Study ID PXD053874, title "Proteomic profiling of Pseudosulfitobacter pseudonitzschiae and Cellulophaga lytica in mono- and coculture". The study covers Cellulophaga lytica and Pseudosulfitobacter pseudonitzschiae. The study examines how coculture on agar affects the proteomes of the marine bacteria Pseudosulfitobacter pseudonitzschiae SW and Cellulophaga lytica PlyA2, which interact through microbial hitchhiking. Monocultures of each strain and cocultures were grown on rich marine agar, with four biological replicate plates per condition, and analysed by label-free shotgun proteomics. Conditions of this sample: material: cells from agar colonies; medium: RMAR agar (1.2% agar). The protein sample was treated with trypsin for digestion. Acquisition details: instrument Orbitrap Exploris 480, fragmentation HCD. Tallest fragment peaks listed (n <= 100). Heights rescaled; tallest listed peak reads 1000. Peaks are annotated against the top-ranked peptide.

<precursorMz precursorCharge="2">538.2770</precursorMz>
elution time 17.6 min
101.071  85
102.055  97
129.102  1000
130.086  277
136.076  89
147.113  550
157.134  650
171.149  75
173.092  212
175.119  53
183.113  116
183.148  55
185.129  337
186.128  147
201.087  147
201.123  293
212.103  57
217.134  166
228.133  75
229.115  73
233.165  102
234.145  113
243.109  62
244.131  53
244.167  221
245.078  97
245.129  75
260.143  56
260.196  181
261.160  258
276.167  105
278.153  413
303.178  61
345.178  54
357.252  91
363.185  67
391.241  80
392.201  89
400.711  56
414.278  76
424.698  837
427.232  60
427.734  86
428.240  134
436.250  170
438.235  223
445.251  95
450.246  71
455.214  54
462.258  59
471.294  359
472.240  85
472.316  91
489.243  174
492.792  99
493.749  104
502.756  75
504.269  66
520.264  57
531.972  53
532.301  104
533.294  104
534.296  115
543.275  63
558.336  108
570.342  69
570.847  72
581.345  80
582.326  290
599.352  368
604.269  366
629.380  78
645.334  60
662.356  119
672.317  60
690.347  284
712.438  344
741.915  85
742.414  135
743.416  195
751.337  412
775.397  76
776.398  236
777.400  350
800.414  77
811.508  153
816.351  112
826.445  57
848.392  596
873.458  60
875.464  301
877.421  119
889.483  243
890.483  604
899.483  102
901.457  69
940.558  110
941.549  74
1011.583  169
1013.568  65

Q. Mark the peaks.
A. {"immonium E": 102.06, "y1-H2O+": 129.10, "y1-NH3+": 130.09, "y1+": 147.11, "a2+": 173.09, "b2+": 201.09, "y2+": 260.20, "y7++": 438.24, "y8-H2O++": 493.75, "y8++": 502.76, "y4+": 504.27, "y5+": 690.35, "b7+": 816.35, "y7+": 875.46}

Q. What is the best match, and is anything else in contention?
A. AEGKWDELK
Confidence in the match: 99%

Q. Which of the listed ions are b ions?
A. b2 and b7.